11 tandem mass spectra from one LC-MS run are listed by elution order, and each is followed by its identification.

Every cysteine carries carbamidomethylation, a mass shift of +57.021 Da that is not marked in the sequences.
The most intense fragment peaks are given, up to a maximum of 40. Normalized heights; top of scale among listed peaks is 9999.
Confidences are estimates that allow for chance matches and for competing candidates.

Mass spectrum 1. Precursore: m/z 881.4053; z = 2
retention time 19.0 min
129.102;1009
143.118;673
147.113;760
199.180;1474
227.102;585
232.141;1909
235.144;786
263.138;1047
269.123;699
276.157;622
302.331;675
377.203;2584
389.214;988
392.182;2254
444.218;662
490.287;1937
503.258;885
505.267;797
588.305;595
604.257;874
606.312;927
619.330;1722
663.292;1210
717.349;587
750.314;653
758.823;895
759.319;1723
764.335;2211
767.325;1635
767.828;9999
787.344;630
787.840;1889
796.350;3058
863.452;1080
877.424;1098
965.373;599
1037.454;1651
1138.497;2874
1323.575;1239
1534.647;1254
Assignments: y1-H2O+ at 129.102; a2+ at 143.118; y1+ at 147.113; int GPN at 269.123; y4+ at 389.214; y5+ at 503.258; y6+ at 663.292; y14-NH3++ at 759.319; y7+ at 764.335; y15-H2O++ at 787.344; y15-NH3++ at 787.840; y15++ at 796.350; y8+ at 877.424; y9+ at 1037.454; y10+ at 1138.497; y12+ at 1323.575
Assignment: AVGPNGQTCLTCNGGQK (secure, 99%)
Mods: only the fixed ones; Monoisotopic mass: 1760.7934 Da; Share of listed intensity explained: 38%; Observed mass: 1760.796 Da

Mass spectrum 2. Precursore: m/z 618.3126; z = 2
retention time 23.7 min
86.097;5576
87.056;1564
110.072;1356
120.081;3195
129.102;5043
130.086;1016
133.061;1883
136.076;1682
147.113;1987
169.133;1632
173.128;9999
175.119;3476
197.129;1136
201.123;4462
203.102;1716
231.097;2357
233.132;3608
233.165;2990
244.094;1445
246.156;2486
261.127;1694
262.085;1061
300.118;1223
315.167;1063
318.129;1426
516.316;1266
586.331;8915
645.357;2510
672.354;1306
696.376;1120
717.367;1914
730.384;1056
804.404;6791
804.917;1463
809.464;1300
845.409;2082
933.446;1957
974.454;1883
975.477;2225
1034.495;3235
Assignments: Imm-L/I at 86.097; int PV-CO at 169.133; a2+ at 173.128; y1+ at 175.119; int PV at 197.129; b2+ at 201.123; int TE-CO at 203.102; int TE at 231.097; int TES-H2O at 300.118; int VQS at 315.167; int TES at 318.129; y5+ at 586.331; y6+ at 717.367; y7+ at 804.404; b8+ at 845.409; y8+ at 933.446; y9+ at 1034.495
Assignment: SITESMPVQSR as its M+1 isotope (secure, 99%)
Mods: none; Monoisotopic mass: 1233.6023 Da; Share of listed intensity explained: 57%; Observed mass: 1234.611 Da (M+1 peak)

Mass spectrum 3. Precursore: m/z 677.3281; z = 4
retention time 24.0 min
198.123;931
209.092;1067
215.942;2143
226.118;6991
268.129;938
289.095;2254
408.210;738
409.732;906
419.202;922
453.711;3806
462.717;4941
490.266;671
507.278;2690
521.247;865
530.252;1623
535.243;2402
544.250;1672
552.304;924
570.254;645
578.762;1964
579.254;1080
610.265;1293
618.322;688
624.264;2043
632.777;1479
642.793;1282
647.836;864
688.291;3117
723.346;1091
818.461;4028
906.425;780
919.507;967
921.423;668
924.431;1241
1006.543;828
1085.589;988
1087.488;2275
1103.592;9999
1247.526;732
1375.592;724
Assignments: int QP-CO at 198.123; int QP at 226.118; int CQ at 289.095; b4+ at 408.210; y8++ at 409.732; b8++ at 419.202; b9-H2O++ at 453.711; b9++ at 462.717; b5+ at 507.278; b10-H2O++ at 535.243; b10++ at 544.250; y11++ at 552.304; b11++ at 624.264; b12++ at 688.291; b7+ at 723.346; y8+ at 818.461; b9-H2O+ at 906.425; y9+ at 919.507; b9+ at 924.431; y10+ at 1006.543; y11-H2O+ at 1085.589; b10+ at 1087.488; y11+ at 1103.592; b11+ at 1247.526; b12+ at 1375.592
Assignment: RGGHVTDNSYCQPQPSTPTLSATTK as its M+3 isotope (secure, 99%)
Mods: only the fixed ones; Monoisotopic mass: 2702.2718 Da; Share of listed intensity explained: 77%; Observed mass: 2705.283 Da (M+3 peak)

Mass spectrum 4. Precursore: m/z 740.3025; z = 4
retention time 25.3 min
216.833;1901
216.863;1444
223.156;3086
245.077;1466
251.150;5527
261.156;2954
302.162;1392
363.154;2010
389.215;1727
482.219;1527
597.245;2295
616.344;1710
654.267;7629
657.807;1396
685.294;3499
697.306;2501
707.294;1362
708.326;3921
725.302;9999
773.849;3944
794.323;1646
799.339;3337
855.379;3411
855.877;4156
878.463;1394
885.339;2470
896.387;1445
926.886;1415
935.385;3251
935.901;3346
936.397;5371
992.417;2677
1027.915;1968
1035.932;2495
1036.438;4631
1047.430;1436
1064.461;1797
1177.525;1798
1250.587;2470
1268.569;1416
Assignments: a2+ at 223.156; b2+ at 251.150; b7++ at 363.154; b4+ at 482.219; b5+ at 597.245; b6+ at 654.267; y11++ at 657.807; y6+ at 685.294; a7+ at 697.306; b7-H2O+ at 707.294; y12++ at 708.326; b7+ at 725.302; y13++ at 773.849; y7+ at 799.339; y14++ at 855.379; y14++ M+1 at 855.877; b8+ at 885.339; y15-NH3++ at 926.886; y15++ at 935.385; y8+ at 936.397; y16++ at 992.417; y17++ at 1035.932; y17++ M+1 at 1036.438; y9-NH3+ at 1047.430; y9+ at 1064.461
Assignment: HLCADGACSNCYMTHIQHNGGCYTK as its M+3 isotope (secure, 98%)
Mods: only the fixed ones; Monoisotopic mass: 2954.1775 Da; Share of listed intensity explained: 75%; Observed mass: 2957.181 Da (M+3 peak)

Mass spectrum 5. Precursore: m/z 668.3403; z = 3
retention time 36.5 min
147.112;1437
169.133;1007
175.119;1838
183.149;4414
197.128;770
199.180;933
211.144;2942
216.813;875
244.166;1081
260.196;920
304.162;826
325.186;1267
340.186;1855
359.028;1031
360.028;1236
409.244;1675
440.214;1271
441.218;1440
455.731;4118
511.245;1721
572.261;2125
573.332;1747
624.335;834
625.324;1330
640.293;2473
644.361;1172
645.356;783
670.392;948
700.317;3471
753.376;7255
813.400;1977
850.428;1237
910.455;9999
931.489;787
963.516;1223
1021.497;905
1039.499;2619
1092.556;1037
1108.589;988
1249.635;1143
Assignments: int PV-CO at 169.133; y1+ at 175.119; a2+ at 183.149; int PV at 197.128; b2+ at 211.144; y2+ at 304.162; int PVQ at 325.186; int EPI at 340.186; int PVQD at 440.214; y3+ at 441.218; y7++ at 455.731; y8-H2O++ at 511.245; y4+ at 572.261; b6+ at 624.335; y10++ at 625.324; int PVQDAE at 640.293; y5+ at 700.317; b7+ at 753.376; y6+ at 813.400; b8+ at 850.428; y7+ at 910.455; b9+ at 963.516; y8-H2O+ at 1021.497; y8+ at 1039.499; b10+ at 1092.556; y10+ at 1249.635
Assignment: LPVQDAEPIEPLQMHER as its M+1 isotope (secure, 99%)
Mods: none; Monoisotopic mass: 2000.9990 Da; Share of listed intensity explained: 80%; Observed mass: 2001.999 Da (M+1 peak)

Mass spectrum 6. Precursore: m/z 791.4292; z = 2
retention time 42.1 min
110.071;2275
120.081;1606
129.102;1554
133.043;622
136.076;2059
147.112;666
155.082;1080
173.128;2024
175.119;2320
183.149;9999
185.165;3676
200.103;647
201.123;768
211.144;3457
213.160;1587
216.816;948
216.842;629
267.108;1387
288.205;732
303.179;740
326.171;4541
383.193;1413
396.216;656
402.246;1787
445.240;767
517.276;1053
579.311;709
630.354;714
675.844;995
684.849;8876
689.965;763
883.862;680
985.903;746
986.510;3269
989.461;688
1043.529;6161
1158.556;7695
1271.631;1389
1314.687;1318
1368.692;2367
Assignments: Imm-C(cam) at 133.043; int GP at 155.082; y1+ at 175.119; int IP-CO at 183.149; a2+ at 185.165; int IP at 211.144; b2+ at 213.160; y2+ at 303.179; int PID at 326.171; int PIDG at 383.193; y3+ at 402.246; y4+ at 517.276; int PIDGPV at 579.311; y5+ at 630.354; y12-H2O++ at 675.844; y12++ at 684.849; y8+ at 986.510; y9+ at 1043.529; y10+ at 1158.556; y11+ at 1271.631; y12+ at 1368.692
Assignment: VIPIDGPVCLDVQR as its M+1 isotope (secure, 99%)
Mods: only the fixed ones; Monoisotopic mass: 1579.8392 Da; Share of listed intensity explained: 76%; Observed mass: 1580.844 Da (M+1 peak)

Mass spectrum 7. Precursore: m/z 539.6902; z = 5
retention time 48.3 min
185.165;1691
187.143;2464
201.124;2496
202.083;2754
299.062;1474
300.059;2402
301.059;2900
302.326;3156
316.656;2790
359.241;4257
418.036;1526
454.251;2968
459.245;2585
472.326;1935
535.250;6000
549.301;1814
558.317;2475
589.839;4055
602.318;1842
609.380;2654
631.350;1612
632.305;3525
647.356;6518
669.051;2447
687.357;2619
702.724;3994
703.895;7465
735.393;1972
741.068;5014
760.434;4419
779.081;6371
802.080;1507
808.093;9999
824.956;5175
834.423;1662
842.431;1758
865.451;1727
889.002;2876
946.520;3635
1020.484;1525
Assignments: int LS at 201.124; int SN at 202.083; y3+ at 359.241; y4+ at 472.326; y10++ at 589.839; y5+ at 609.380; y16+++ at 631.350; y11++ at 647.356; y17+++ at 669.051; y18+++ at 702.724; y12++ at 703.895; y19+++ at 741.068; y13++ at 760.434; b21+++ at 779.081; y21+++ at 808.093; y14++ at 824.956; y15++ at 889.002; y16++ at 946.520
Assignment: SALSNDTLDKEILDQIRGDHILAR as its M+1 isotope (probable, 95%)
Mods: none; Monoisotopic mass: 2692.4144 Da; Share of listed intensity explained: 60%; Observed mass: 2693.415 Da (M+1 peak)

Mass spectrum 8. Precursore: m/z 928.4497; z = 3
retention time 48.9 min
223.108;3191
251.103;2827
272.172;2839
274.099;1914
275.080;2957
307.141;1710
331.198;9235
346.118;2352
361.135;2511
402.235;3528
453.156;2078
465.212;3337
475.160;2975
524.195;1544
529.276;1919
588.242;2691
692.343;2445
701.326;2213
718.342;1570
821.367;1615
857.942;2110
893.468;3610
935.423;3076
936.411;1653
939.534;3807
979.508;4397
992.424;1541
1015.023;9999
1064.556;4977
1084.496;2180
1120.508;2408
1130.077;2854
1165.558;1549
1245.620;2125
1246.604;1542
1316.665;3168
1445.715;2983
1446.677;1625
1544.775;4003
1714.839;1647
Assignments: a2+ at 223.108; b2+ at 251.103; y3+ at 331.198; int SSDA at 361.135; y4+ at 402.235; b4+ at 453.156; b5+ at 524.195; y7-NH3+ at 701.326; y17++ at 857.942; y18++ at 893.468; y20++ at 979.508; y21++ at 1015.023; y22++ at 1064.556; y23++ at 1130.077; y12+ at 1245.620; y13+ at 1316.665; y14+ at 1445.715; y15+ at 1544.775
Assignment: YSSDAMVATAAGIVEAGDKNIGCVAPSK as its M+1 isotope (secure, 99%)
Mods: only the fixed ones; Monoisotopic mass: 2781.3313 Da; Share of listed intensity explained: 58%; Observed mass: 2782.327 Da (M+1 peak)

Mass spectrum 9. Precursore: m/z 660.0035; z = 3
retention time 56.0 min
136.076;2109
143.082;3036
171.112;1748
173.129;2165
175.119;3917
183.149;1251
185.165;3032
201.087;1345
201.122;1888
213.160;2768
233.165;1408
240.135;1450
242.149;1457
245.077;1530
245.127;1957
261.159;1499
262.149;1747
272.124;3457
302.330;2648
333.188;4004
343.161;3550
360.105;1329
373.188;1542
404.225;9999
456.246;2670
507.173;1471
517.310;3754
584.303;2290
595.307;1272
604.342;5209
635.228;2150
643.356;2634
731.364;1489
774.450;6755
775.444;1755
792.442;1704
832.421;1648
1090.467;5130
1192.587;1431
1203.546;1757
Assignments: b2+ at 143.082; int LG at 171.112; int SL-CO at 173.129; y1+ at 175.119; int AE at 201.087; int SL at 201.122; int LQ at 242.149; int DE at 245.077; y2-NH3+ at 245.127; y2+ at 262.149; b3+ at 272.124; y3+ at 333.188; b4+ at 343.161; int DED at 360.105; y4+ at 404.225; b5+ at 456.246; int FDED at 507.173; y5+ at 517.310; b6+ at 584.303; y6+ at 604.342; y7-H2O+ at 643.356; y8+ at 774.450; b10+ at 1090.467; b11+ at 1203.546
Assignment: AAEALQFDEDLLGSLAASR as its M+1 isotope (secure, 99%)
Mods: none; Monoisotopic mass: 1975.9851 Da; Share of listed intensity explained: 72%; Observed mass: 1976.989 Da (M+1 peak)

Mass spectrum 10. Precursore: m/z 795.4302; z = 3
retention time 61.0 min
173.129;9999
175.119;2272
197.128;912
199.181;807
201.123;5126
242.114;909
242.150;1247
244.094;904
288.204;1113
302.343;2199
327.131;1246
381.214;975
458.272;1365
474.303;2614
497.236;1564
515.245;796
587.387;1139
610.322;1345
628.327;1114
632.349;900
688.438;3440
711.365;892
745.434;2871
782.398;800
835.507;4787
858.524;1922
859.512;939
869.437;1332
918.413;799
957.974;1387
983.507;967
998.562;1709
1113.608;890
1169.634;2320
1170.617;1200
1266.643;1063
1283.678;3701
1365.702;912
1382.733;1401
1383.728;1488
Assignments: a2+ at 173.129; y1+ at 175.119; b2+ at 201.123; int AGD at 244.094; y2+ at 288.204; y4+ at 474.303; b6-H2O+ at 497.236; b6+ at 515.245; y5+ at 587.387; b7-H2O+ at 610.322; b7+ at 628.327; y6+ at 688.438; b8-H2O+ at 711.365; b9-H2O+ at 782.398; y7+ at 835.507; b10-H2O+ at 869.437; y8+ at 998.562; y10+ at 1169.634; y11-NH3+ at 1266.643; y11+ at 1283.678; y12-NH3+ at 1365.702; y12+ at 1382.733; y12+ M+1 at 1383.728
Assignment: TVAGDAITASIVNGNYFTLSVLR as its M+2 isotope (secure, 99%)
Mods: none; Monoisotopic mass: 2381.2591 Da; Share of listed intensity explained: 71%; Observed mass: 2383.269 Da (M+2 peak)

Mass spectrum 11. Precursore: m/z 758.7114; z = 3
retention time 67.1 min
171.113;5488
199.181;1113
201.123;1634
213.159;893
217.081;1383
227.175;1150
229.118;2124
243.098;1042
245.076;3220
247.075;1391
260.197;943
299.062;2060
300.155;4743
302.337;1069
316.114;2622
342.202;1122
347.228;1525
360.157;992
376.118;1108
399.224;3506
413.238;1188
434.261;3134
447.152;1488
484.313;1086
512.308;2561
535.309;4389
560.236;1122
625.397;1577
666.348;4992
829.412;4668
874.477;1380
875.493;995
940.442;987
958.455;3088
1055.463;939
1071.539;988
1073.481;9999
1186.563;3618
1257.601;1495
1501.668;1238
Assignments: b2+ at 171.113; int LL-CO at 199.181; int SL at 201.123; int VL at 213.159; int DE-CO at 217.081; int LL at 227.175; int EV at 229.118; int DE at 245.076; y2+ at 260.197; b3+ at 300.155; int DEA at 316.114; int IEV at 342.202; y3+ at 347.228; b4+ at 399.224; y4+ at 434.261; a5+ at 484.313; b5+ at 512.308; y5+ at 535.309; b6+ at 625.397; y6+ at 666.348; y7+ at 829.412; y8-H2O+ at 940.442; y8+ at 958.455; y9-H2O+ at 1055.463; y9+ at 1073.481; y10+ at 1186.563; y11+ at 1257.601; y13+ at 1501.668
Assignment: GIEVLLM(ox)DEAIDEYMTSSLK as its M+1 isotope (probable, 90%)
Mods: oxidation on M7; Monoisotopic mass: 2272.0855 Da; Share of listed intensity explained: 84%; Observed mass: 2273.112 Da (M+1 peak)

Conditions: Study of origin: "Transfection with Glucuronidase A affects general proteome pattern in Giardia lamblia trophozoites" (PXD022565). Origin (species): Giardia duodenalis assemblage B. Recorded for this sample: strain: WBC6; material: trophozoites; genotype: wild type (untransfected); medium: modified TYI-S-33. The enzyme used for digestion was trypsin. Setup: Q Exactive HF, HCD.